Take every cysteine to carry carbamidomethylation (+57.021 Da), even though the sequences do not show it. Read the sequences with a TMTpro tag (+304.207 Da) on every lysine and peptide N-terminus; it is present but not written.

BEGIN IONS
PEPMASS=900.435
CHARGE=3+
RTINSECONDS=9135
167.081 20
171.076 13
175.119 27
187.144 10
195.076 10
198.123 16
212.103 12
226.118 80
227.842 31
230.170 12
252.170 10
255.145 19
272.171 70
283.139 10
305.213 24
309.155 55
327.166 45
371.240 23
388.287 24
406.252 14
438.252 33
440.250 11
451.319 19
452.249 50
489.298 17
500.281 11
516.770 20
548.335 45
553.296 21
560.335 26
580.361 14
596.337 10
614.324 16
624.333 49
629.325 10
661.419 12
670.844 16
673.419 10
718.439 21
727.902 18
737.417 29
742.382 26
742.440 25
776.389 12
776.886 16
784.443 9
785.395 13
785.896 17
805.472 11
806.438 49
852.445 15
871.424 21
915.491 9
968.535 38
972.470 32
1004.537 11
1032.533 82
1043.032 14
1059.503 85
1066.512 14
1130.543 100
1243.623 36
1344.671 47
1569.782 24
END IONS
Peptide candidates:
1. M[Oxidation]TAIS[Phospho]PEPQTLASTEQNEVPR (0.99)
Formula: C104[13C]7H185N28[15N]2O43PS; Calculated mass: 2698.2846 Da; Intensity explained: 69%; Bonds covered: 17 of 20; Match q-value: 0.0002; Order taken from the database: S5-E7, P8-Q9
Annotation: 175.119 is y1, 272.171 is y2, 371.240 is y3, 500.281 is y4, 614.324 is y5, 742.382 is y6, 871.424 is y7, 972.470 is y8, 1059.503 is y9, 1130.543 is y10, 1243.623 is y11, 1344.671 is y12, 785.395 is y14^2, 452.249 is b1, 553.296 is b2, 624.333 is b3, 737.417 is b4, 255.145 is y2-NH3, 776.389 is y14-H2O^2, 776.886 is y14-NH3^2, 489.298 is b2-CH4SO, 560.335 is b3-CH4SO, 673.419 is b4-CH4SO, 806.438 is b5-H3PO4, 1032.533 is b7-H3PO4, 1066.512 is b7-CH4SO, 596.337 is a3, 198.123 is int PQ-CO, 226.118 is int PQ, 309.155 is int PQT-H2O, 327.166 is int PQT, 440.250 is int PQTL, 305.213 is whole tag, 785.896 is y14^2 iso1

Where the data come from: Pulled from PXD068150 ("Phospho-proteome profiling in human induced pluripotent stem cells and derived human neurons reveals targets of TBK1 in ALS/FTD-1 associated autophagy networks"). The biological source of the sample is Homo sapiens. The protein sample was treated with trypsin for digestion. Ion dissociation was performed by HCD.